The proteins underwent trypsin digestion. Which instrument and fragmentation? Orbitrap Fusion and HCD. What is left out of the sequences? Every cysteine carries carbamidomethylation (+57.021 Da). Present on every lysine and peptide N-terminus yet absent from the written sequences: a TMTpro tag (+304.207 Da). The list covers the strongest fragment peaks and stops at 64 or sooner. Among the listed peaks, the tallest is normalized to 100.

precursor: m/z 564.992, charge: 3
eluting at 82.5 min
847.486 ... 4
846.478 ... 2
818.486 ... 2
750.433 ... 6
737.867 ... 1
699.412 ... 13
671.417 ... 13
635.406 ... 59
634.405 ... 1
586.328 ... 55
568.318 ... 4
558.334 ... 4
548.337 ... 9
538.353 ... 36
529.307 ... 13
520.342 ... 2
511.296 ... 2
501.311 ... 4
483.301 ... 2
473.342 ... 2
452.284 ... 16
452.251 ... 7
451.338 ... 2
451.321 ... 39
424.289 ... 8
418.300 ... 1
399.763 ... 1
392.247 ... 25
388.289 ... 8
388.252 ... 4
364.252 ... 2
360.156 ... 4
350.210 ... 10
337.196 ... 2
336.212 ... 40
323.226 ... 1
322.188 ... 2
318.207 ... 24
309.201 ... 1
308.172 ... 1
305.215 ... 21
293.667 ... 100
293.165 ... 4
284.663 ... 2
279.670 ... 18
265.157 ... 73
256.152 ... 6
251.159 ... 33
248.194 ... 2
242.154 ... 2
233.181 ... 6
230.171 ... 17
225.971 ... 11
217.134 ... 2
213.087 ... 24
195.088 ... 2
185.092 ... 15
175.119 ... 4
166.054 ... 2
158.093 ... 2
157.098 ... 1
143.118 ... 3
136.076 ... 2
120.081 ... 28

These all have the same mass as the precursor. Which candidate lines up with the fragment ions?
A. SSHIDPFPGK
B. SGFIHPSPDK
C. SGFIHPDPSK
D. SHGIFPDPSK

D
Matched b and y ions per candidate: 2 for A, 5 for B, 8 for C and 14 for D.

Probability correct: 99%
Fragment assignments:
293.667,b3²⁺
265.157,b2²⁺
635.406,y3
586.328,b3
451.321,y1
538.353,y2
120.081,imm F
392.247,b1
213.087,int(PD)
318.207,y3²⁺
305.215,cleaved tag
185.092,int(PS)
529.307,b2
699.412,b4
671.417,a4
350.210,b4²⁺
750.433,y4
256.152,b2-H2O²⁺
568.318,b3-H2O
558.334,a3
360.156,int(FPD)
847.486,y5
501.311,a2
364.252,a1
818.486,a5
846.478,b5
520.342,y2-H2O
511.296,b2-H2O
195.088,int(HG)
284.663,b3-H2O²⁺
157.098,int(PS-CO)
308.172,int(HGI)
309.201,y3-H2O²⁺